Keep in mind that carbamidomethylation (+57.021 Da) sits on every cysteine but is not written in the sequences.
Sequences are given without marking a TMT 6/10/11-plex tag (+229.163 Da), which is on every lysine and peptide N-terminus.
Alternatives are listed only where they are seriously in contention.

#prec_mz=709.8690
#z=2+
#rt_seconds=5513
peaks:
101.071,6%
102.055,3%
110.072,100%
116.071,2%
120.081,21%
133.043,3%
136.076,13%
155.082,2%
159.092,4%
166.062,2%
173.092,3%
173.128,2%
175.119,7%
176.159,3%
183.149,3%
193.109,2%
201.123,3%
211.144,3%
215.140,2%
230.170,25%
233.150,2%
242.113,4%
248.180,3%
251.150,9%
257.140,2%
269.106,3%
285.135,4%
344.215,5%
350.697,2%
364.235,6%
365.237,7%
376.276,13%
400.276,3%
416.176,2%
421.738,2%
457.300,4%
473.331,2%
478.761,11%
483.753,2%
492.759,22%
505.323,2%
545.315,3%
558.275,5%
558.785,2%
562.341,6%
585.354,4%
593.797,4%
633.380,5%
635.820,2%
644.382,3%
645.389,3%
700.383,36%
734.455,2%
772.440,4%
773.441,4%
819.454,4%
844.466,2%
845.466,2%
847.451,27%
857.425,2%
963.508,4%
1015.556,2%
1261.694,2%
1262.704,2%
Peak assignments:
233.150 → y(2) +TL
400.276 → b(2) +GL
457.300 → b(3) +G
585.354 → b(4) +Q
700.383 → b(5) +D
847.451 → b(6) +F
492.759 → b(7)++ +H
558.275 → b(8)++ +M
593.797 → b(9)++ +A
215.140 → y(2)-H2O
483.753 → b(7)-H2O++
819.454 → a(6)
155.082 → int(AT-H2O)
173.092 → int(AT)
257.140 → int(FH-CO)
269.106 → int(HM)
285.135 → int(FH)
416.176 → int(FHM)
101.071 → imm. Q
110.072 → imm. H
120.081 → imm. F
230.170 → cleaved tag
Matches:
  GLGQDFHMATL: 99%
Theoretical neutral mass: 1417.7227 Da; Share of listed intensity explained: 63%; Observed mass: 1417.723 Da

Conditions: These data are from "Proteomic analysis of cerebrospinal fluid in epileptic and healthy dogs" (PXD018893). Material from Canis lupus familiaris was analysed. The sample: material: cerebrospinal fluid. Digestion enzyme: trypsin. For these measurements the instrument was Q Exactive Plus.